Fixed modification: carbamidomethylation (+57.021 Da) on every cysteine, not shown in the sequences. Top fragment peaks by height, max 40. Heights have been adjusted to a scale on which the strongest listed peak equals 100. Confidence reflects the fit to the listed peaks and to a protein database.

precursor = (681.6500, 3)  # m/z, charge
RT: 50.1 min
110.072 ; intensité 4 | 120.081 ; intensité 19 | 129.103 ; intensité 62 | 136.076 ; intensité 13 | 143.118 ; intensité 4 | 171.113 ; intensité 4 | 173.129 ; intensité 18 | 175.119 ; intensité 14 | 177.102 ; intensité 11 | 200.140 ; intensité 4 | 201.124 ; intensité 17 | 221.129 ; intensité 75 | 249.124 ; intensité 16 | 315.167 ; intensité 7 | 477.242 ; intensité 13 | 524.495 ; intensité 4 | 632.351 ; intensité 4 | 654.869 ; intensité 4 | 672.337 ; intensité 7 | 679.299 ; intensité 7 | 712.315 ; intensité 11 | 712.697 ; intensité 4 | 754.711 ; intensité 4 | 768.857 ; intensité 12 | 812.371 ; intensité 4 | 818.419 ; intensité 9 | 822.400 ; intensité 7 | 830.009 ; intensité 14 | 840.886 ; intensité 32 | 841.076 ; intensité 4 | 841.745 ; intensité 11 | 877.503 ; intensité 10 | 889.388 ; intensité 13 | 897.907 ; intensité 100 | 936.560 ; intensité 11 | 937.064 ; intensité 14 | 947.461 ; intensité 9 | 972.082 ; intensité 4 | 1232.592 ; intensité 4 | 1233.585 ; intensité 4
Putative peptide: TFNGSIELCRADSDSSQR 90%
Elemental formula: C81H131N27O33S
Calculated mass: 2041.9123 Da
Precursor mass error: +7.7 ppm
Matched intensity: 59%
Bond coverage: 8 of 17
Source protein: Rho guanine nucleotide exchange factor 2 (ARHGEF2, Q92974)
Location: 707-724
Taxon: Homo sapiens
Order not shown by the fragments: T1-F2, E7-D12, S13-D14, S15-Q17
Matched peaks: [(897.91, "y16++"), (221.13, "a2+"), (840.89, "y15++"), (120.08, "immonium F"), (173.13, "int SI-CO"), (201.12, "int SI"), (249.12, "b2+"), (175.12, "y1+"), (889.39, "y16-NH3++"), (477.24, "y4+"), (768.86, "y13++"), (712.32, "y12++"), (679.30, "y6+"), (812.37, "y14++")]

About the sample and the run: The origin of the sample is Homo sapiens. K562 nuclei, UV-crosslinked (0.4 J/cm2) or not; serial poly(A) capture, RNase digestion; trypsin; direct injection or SAX pH fractions (or SCX for nuclear/cytoplasmic proteomes); nanoLC C18 180 min, Q Exactive Plus, DDA top12. Sample conditions: strain: K562; material: cytoplasmic fraction; extract: total protein; method: nanoLC-MS/MS Q Exactive Plus, data-dependent; fraction: unfractionated. The peptides result from digestion with trypsin. Fragmentation was carried out by HCD.